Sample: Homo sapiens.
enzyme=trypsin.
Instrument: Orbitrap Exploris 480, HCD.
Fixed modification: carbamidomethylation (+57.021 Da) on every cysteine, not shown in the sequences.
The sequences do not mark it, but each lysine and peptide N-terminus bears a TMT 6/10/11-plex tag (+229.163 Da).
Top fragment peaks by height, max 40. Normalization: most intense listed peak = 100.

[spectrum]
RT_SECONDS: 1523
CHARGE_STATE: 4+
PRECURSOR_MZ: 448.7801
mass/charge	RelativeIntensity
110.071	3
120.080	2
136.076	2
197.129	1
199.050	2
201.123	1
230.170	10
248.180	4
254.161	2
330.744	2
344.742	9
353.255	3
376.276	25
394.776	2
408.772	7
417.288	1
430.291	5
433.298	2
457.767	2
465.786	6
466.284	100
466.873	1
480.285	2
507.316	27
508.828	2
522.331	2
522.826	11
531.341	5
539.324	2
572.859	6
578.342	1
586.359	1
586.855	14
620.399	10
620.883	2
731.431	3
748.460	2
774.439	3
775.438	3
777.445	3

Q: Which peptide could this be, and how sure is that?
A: TKQDIQIMK
Assignment confidence: almost certain
Other candidates: -

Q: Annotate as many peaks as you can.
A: 230.170 -> intact tag | 254.161 -> y2^2+ | 344.742 -> b2^2+ | 376.276 -> y1 | 408.772 -> b3^2+ | 457.767 -> b4-17^2+ | 466.284 -> b4^2+ | 507.316 -> y2 | 522.826 -> b5^2+ | 578.342 -> b6-17^2+ | 586.855 -> b6^2+ | 620.399 -> y3 | 731.431 -> y4-17 | 748.460 -> y4

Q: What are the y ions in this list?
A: y1, y2, y3 and y4.

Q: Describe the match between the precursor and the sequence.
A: Calculation gives m/z 448.7797, hence an error of +0.9 ppm.

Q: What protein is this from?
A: Serine protease inhibitor Kazal-type 4 (SPINK4, O60575), residues 74 to 82.